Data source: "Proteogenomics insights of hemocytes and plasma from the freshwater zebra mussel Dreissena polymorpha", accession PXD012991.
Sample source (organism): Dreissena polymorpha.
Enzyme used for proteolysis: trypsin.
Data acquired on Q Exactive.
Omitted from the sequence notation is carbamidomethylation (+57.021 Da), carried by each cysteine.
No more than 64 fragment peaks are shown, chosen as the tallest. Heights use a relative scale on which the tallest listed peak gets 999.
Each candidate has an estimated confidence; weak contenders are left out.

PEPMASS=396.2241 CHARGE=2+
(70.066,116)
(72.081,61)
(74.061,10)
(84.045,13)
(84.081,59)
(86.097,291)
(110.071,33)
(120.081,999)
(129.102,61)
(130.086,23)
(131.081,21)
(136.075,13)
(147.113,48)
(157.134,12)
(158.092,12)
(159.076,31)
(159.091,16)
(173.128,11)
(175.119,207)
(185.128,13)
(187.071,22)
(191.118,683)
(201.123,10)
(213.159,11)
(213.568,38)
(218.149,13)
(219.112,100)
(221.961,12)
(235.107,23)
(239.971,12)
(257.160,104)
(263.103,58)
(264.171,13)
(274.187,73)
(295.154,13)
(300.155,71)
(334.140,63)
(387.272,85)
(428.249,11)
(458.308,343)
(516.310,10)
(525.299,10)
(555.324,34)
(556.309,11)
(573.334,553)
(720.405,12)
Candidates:
#1 AFDAIVR: firm
Modified residues: none
Formula: C36H58N10O10
Calculated mass: 790.4337 Da
Error: -0.1 ppm
Matched intensity: 87%
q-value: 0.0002
Source protein: Uncharacterized protein (DPMN_034444, A0A9D4M7J5)
Organism: Dreissena polymorpha
Neutral mass: 790.434 Da
Assigned peaks:
- 72.081: Imm-V
- 86.097: Imm-L/I
- 120.081: Imm-F
- 157.134: int(AI-CO)
- 158.092: y1-NH3
- 159.076: int(DA-CO)
- 175.119: y1
- 185.128: int(AI)
- 187.071: int(DA)
- 191.118: a2
- 213.159: int(IV)
- 219.112: b2
- 235.107: int(FD-CO)
- 257.160: y2-NH3
- 263.103: int(FD)
- 274.187: y2
- 300.155: int(DAI)
- 334.140: b3
- 387.272: y3
- 458.308: y4
- 555.324: y5-H2O
- 556.309: y5-NH3
- 573.334: y5
- 720.405: y6